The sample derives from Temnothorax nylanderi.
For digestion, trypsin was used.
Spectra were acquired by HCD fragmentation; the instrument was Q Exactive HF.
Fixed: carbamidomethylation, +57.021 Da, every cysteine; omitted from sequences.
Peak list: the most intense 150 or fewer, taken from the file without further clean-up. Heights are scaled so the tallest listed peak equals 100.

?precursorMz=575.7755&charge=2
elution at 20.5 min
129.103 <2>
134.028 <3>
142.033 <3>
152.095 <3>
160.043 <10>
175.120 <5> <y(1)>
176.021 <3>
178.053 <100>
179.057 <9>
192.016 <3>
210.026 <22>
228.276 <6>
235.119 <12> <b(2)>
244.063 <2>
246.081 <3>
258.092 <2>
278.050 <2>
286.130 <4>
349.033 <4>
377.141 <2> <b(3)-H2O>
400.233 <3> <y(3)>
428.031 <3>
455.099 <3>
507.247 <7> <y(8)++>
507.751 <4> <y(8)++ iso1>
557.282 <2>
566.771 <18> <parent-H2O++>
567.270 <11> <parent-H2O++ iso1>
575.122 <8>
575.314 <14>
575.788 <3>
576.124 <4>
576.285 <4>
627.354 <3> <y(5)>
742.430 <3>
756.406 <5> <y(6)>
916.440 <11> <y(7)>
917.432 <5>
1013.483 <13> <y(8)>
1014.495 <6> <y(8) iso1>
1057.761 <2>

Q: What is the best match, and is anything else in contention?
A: HPCELNPQR
Confidence: 99%